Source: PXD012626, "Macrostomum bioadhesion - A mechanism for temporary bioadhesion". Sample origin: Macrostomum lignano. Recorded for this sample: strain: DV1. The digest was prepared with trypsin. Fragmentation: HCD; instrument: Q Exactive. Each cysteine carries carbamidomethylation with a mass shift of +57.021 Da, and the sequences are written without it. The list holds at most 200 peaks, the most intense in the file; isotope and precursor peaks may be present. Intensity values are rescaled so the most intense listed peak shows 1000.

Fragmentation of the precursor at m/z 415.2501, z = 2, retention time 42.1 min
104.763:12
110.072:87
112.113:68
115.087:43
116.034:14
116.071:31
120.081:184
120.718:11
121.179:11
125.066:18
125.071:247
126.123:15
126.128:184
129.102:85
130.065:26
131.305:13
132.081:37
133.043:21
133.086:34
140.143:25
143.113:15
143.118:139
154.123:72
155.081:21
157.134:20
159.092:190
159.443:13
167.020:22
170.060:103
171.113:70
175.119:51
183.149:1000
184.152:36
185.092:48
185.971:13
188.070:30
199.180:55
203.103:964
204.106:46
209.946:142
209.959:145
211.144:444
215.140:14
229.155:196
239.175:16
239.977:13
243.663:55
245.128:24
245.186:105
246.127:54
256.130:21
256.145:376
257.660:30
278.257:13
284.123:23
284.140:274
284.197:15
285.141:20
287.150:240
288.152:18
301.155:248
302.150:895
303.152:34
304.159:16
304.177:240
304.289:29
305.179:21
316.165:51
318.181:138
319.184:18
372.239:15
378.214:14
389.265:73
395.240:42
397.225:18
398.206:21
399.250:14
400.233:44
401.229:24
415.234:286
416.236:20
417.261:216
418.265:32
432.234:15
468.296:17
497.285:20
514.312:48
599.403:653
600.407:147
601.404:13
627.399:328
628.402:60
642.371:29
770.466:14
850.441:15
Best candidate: FRIPLPS (favoured)
Measured neutral mass: 828.486 Da
Ion assignments: y(2) at 203.10, b(2) at 304.18, b(3) at 417.26, b(4) at 514.31, b(4)^2 at 257.66, b(5) at 627.40, y(2)-H2O at 185.09, b(2)-NH3 at 287.15, b(3)-H2O at 399.25, b(3)-NH3 at 400.23, b(4)-NH3 at 497.29, a(3) at 389.27, a(5) at 599.40, immonium F at 120.08, y(2)+i at 204.11, b(2)-NH3+i at 288.15, b(2)+i at 305.18, b(3)+i at 418.27, a(5)+i at 600.41, a(5)+2i at 601.40, b(5)+i at 628.40